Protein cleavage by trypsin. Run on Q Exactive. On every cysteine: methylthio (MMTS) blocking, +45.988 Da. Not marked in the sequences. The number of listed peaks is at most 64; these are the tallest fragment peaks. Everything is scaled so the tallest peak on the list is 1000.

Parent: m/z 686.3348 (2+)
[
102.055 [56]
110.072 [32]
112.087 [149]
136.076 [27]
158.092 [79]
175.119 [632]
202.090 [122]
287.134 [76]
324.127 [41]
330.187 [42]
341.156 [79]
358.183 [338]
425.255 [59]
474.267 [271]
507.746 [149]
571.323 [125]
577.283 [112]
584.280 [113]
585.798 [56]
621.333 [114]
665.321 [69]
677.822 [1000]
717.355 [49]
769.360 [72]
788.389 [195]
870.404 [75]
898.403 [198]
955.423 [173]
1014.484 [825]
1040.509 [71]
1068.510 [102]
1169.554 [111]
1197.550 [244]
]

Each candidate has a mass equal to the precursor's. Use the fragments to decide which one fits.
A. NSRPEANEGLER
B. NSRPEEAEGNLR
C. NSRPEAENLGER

A
Match counts for b and y ions: 14 for A, 8 for B and 12 for C.

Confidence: 0.99
Peak annotations: 102.055: imm E, 112.087: imm R-NH3, 158.092: y1-NH3, 175.119: y1, 287.134: y2-NH3, 330.187: a3, 341.156: b3-NH3, 358.183: b3, 474.267: y4, 507.746: y9++, 577.283: y10-NH3++, 584.280: b5, 585.798: y10++, 677.822: precursor-NH3++, 717.355: y6, 769.360: b7, 788.389: y7, 870.404: a8, 898.403: b8, 955.423: b9, 1014.484: y9, 1040.509: a10, 1068.510: b10, 1169.554: a11, 1197.550: b11